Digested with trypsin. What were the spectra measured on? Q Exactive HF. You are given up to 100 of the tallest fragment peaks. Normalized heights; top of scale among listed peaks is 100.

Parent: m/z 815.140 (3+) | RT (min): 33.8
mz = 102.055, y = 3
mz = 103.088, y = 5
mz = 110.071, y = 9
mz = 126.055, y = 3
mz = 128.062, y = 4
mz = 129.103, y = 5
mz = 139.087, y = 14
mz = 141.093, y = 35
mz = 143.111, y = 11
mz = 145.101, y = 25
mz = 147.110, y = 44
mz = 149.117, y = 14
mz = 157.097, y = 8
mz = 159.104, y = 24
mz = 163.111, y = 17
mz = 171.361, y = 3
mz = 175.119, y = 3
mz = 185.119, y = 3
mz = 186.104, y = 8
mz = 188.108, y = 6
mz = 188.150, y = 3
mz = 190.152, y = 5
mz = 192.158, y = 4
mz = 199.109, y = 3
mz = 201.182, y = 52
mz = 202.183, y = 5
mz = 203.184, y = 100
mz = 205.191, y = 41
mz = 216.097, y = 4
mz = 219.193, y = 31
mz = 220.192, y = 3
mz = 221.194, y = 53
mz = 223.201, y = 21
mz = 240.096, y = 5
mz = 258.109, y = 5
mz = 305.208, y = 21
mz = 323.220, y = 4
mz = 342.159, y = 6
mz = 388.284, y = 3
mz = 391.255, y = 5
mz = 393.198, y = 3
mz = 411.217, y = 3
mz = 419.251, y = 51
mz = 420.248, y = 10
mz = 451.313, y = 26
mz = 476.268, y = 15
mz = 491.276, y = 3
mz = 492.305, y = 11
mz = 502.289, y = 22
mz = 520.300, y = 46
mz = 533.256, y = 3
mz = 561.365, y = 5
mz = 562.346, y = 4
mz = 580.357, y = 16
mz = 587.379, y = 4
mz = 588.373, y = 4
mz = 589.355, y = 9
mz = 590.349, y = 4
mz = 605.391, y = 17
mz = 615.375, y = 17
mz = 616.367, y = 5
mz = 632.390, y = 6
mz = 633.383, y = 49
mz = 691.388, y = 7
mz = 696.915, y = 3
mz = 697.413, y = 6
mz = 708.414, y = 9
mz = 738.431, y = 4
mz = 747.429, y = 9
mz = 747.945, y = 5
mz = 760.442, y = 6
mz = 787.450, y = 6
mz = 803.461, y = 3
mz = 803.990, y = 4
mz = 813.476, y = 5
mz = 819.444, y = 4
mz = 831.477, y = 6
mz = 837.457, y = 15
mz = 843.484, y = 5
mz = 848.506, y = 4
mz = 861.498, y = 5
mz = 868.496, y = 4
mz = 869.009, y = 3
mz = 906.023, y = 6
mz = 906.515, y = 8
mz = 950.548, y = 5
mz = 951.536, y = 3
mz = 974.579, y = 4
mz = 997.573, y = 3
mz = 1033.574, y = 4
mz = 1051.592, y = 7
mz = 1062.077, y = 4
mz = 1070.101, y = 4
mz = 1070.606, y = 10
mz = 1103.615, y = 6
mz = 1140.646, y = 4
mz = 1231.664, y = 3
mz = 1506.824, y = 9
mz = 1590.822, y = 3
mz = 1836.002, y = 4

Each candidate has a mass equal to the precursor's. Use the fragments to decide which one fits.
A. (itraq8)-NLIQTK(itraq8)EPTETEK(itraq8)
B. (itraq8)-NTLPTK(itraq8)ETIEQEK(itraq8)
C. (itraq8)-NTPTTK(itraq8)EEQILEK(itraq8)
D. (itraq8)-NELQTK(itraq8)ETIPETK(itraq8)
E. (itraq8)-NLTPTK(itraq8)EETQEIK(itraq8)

Select B ((itraq8)-NTLPTK(itraq8)ETIEQEK(itraq8)).

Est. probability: 99%
Assigned peaks:
102.055 → immonium E
305.208 → tag ion
391.255 → a1
419.251 → b1
451.313 → y1
492.305 → a2
502.289 → b2-H2O
520.300 → b2
562.346 → y2-H2O
580.357 → y2
605.391 → a3
615.375 → b3-H2O
616.367 → b3-NH3
632.390 → b6²⁺
633.383 → b3
691.388 → y3-NH3
696.915 → b7²⁺
708.414 → y3
738.431 → b8-H2O²⁺
747.429 → b8²⁺
760.442 → int. PTK(itraq8)E
803.990 → b9²⁺
813.476 → b5-H2O
819.444 → y4-H2O
831.477 → b5
837.457 → y4
848.506 → y9-H2O²⁺
861.498 → int. PTK(itraq8)ET
868.496 → b10²⁺
906.023 → y10²⁺
950.548 → y5
974.579 → int. PTK(itraq8)ETI
1033.574 → y6-H2O
1051.592 → y6